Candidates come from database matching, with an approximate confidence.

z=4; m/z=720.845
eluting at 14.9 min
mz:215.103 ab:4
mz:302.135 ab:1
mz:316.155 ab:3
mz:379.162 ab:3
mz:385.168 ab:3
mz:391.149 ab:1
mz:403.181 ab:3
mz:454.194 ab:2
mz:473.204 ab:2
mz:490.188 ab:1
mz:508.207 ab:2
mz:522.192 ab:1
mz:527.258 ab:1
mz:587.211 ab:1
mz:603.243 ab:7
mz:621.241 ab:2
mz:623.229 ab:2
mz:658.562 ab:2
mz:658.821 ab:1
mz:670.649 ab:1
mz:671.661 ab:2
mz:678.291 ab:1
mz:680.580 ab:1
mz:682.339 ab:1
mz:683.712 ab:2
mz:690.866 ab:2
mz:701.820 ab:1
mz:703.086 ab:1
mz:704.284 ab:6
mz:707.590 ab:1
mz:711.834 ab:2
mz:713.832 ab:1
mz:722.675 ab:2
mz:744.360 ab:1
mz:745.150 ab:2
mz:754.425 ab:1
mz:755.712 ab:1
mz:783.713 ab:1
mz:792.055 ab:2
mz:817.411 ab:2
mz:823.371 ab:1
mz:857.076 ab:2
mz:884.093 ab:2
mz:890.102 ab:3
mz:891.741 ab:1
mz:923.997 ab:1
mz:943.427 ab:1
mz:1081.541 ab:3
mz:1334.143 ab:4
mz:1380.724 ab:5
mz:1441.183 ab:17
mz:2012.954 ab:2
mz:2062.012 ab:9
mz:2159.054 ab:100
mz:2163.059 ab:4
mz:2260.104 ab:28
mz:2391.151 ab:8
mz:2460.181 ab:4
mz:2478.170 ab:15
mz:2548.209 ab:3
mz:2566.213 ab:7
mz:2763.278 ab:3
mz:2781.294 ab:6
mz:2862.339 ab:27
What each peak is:
mz,ion
2159.054,y18
2260.104,y19
2478.170,y21
2062.012,y17
2391.151,y20
603.243,b6-H2O
2781.294,y24
704.284,b7-H2O
1380.724,y11
2460.181,y21-H2O
215.103,b2
2548.209,y22-NH3
2763.278,y24-H2O
403.181,b4
385.168,b4-H2O
690.866,y11++
527.258,internal PPANF
Proposed peptide: VDTSSMTPPANFHDDYANRPEFLKK (probable)
Modified residues: none; Intensity explained: 61%; From protein: Sulfatase (Amuc_1074, B2UR15); Location: 219-243; Protein's organism: Akkermansia muciniphila; Measured neutral mass: 2879.351 Da; Stretches of unproven order: T3-S4, P9-D14, D15-K25

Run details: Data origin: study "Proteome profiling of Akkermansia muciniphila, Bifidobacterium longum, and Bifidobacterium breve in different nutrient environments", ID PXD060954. The sample is from Akkermansia muciniphila ATCC BAA-835. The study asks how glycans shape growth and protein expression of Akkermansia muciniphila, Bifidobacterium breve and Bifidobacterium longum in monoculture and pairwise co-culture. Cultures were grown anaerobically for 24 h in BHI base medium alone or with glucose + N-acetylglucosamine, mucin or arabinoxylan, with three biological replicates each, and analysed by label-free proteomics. Experimental condition: strain: ATCC BAA-835; treatment: monoculture; medium: BHI base medium; material: cell pellet; time: 24 h. Cleavage enzyme: trypsin. Measured on timsTOF Pro.